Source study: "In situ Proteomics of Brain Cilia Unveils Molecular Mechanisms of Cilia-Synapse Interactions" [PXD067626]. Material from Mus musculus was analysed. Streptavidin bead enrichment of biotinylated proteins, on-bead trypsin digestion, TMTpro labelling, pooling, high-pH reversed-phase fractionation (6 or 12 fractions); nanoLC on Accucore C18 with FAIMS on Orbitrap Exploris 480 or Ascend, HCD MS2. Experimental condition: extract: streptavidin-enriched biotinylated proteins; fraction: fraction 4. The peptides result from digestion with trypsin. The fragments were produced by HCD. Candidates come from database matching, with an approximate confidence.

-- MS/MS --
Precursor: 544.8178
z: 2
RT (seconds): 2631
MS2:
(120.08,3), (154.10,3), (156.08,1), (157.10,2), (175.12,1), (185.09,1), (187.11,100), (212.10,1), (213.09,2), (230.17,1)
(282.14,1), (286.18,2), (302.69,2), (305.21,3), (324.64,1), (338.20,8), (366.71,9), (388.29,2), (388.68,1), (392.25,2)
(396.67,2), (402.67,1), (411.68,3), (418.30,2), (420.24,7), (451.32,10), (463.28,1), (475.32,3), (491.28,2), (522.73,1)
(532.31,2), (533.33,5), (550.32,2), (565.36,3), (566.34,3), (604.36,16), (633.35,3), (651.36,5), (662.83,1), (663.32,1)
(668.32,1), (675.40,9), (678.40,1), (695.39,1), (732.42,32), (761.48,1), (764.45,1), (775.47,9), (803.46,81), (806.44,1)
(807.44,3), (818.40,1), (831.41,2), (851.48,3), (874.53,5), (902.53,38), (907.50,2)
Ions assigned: {"y2": 187.11, "y3": 286.18, "b1": 420.24, "b2": 533.33, "b3": 604.36, "b4": 675.40, "b5": 732.42, "b6": 803.46, "b7": 902.53, "a1": 392.25, "a6": 775.47, "a7": 874.53, "intact tag": 305.21}
Sequence: [TMTpro]-DLAAGAVPA - 99%
Modified residues: a TMTpro tag on the N-terminus; Theoretical neutral mass: 1087.6198 Da; Explained intensity: 75%; From protein: Microtubule-associated protein 1A (Map1a, Q9QYR6); Organism: Mus musculus; Stretches of unproven order: P8-A9